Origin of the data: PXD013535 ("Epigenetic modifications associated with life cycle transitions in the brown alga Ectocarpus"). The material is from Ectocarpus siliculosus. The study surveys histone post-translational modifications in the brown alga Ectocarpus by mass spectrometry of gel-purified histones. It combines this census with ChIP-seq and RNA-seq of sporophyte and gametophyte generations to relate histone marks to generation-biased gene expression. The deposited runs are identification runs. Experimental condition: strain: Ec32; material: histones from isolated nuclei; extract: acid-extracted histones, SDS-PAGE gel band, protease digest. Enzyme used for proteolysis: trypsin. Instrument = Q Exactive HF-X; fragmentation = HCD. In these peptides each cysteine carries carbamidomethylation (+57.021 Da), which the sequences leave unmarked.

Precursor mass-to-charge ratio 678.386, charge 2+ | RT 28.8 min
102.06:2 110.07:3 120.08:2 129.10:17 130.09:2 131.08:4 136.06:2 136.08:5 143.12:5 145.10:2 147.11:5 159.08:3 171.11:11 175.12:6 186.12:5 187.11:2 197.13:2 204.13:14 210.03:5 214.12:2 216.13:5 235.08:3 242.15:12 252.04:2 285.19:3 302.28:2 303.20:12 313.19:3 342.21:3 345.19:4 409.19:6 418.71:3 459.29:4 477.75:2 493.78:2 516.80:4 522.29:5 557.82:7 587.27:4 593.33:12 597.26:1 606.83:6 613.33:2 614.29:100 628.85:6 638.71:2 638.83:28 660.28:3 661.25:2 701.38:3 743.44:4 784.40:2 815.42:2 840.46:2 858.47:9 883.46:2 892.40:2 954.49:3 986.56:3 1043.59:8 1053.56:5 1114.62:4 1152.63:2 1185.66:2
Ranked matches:
1. VAAAGKDGGGIGVVGK (99%)
Monoisotopic mass: 1354.7569 Da | Intensity explained: 44% | Bond coverage: 13 of 15 | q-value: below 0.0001 | Source protein: Plant heme peroxidase family profile domain-containing protein (Esi_0064_0006, D8LR83) | Position in protein: 319-334 | Taxon: Ectocarpus siliculosus | Order not shown by the fragments: none
Peak annotations:
| m/z | ion |
|---|---|
| 129.10 | y1-H2O+ |
| 204.13 | y2+ |
| 242.15 | b3+ |
| 303.20 | y3+ |
| 593.33 | y14++ |
| 171.11 | b2+ |
| 858.47 | y10+ |
| 1043.59 | y12+ |
| 557.82 | y13++ |
| 628.85 | y15++ |
| 147.11 | y1+ |
| 1053.56 | b13+ |
| 186.12 | y2-H2O+ |
| 143.12 | a2+ |
| 522.29 | y12++ |
| 459.29 | y5+ |
| 743.44 | y9+ |
| 1114.62 | y13+ |
| 986.56 | y11+ |
| 954.49 | b12+ |
| 285.19 | y3-H2O+ |
| 313.19 | b4+ |
| 1152.63 | b14+ |
| 493.78 | y11++ |
| 477.75 | b12++ |
| 130.09 | y1-NH3+ |
| 613.33 | b7+ |
| 840.46 | y10-H2O+ |
| 784.40 | b10+ |
| 1185.66 | y14+ |
| 214.12 | AAA internal |
| 187.11 | y2-NH3+ |